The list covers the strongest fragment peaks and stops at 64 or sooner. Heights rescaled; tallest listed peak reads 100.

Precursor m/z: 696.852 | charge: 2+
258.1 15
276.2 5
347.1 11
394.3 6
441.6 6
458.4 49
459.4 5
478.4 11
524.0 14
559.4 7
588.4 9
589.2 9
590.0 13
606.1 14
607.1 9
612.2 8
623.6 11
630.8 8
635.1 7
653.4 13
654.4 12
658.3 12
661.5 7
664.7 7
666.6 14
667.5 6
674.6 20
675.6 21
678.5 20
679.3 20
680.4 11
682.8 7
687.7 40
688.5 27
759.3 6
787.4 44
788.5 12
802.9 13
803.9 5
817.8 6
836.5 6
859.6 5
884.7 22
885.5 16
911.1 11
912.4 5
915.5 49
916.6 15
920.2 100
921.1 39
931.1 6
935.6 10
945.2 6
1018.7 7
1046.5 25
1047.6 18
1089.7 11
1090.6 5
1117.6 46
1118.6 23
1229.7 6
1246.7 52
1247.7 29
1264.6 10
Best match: [+57.0215]-LMRVTEQMAEK (confidence 0.85)
Mods: carbamidomethylation on the N-terminus | Molecular formula: C57H101N17O19S2 | Share of listed intensity explained: 50% | Protein: Nucleoside diphosphate kinase (ndk, P31103) | Protein positions: 38-48 | Species: Bacillus subtilis | Residues the ladder does not order: M2-R3
Explained peaks:
b10 1246.7
b7 915.5
b3 458.4
b9 1117.6
b6 787.4
precursor-H2O^2+ 687.7
b10 13C 1247.7
b8 1046.5
b9 13C 1118.6
b8 13C 1047.6
y2-H2O 258.1
b7 13C 916.6
b8^2+ 524.0
b6 13C 788.5
b5 658.3
y4 478.4
y3 347.1
y8 935.6
y5-H2O 588.4
y10^2+ 612.2
b9^2+ 559.4
b10-NH3 1229.7
b6^2+ 394.3
y7 836.5
b3 13C 459.4
y2 276.2

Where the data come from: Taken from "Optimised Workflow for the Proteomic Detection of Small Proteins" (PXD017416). Sample source (organism): Bacillus subtilis subsp. subtilis str. 168. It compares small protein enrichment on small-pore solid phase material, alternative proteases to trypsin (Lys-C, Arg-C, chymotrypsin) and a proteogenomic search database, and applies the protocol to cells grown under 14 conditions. The sample: strain: 168 trp+; material: cells; extract: Lys-C digest; method: LTQ Orbitrap Elite, CID. Proteins were subjected to digestion with trypsin. Fragmentation used: CID. Fragment m/z values are accurate only to about 0.5.